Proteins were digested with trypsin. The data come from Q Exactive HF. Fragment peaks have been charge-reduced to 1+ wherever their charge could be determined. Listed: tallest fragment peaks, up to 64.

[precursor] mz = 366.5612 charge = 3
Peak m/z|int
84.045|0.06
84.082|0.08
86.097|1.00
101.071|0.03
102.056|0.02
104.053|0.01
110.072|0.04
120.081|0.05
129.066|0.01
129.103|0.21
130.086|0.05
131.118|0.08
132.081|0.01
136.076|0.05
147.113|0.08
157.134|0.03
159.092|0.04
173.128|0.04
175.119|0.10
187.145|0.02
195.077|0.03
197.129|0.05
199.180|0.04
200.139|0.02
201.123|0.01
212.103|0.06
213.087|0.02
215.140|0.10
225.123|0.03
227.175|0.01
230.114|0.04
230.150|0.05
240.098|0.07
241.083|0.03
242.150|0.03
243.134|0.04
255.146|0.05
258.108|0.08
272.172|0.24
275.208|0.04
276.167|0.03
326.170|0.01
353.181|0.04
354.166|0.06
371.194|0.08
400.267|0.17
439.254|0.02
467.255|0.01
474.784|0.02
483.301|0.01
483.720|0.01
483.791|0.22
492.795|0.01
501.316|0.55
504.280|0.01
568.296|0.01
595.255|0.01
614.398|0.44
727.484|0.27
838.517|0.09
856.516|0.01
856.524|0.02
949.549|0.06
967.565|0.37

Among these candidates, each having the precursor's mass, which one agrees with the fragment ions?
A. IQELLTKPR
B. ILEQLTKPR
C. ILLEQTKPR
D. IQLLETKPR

Choose A, IQELLTKPR.

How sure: 99%
Matched peaks: y1 +R (175.119); y2 +P (272.172); y3 +K (400.267); y4 +T (501.316); y5 +L (614.398); y6 +L (727.484); y7 +E (856.524); y8++ +Q (492.795); b2 +IQ (242.150); b3 +E (371.194); y2-NH3 (255.146); y4-H2O (483.301); y7-H2O (838.517); y8-NH3 (967.565); y8-H2O++ (483.791); b2-NH3 (225.123); b3-H2O (353.181); b3-NH3 (354.166); b4-NH3 (467.255); internal LT-CO (187.145); internal LT-H2O (197.129); internal LL-CO (199.180); internal LT (215.140); internal LL (227.175); internal QE-CO (230.114); internal TK (230.150); internal QE-H2O (240.098); internal EL (243.134); internal QE (258.108); immonium E-H2O (84.045); immonium K-NH3 (84.082); immonium L/I (86.097); immonium Q (101.071); immonium E (102.056)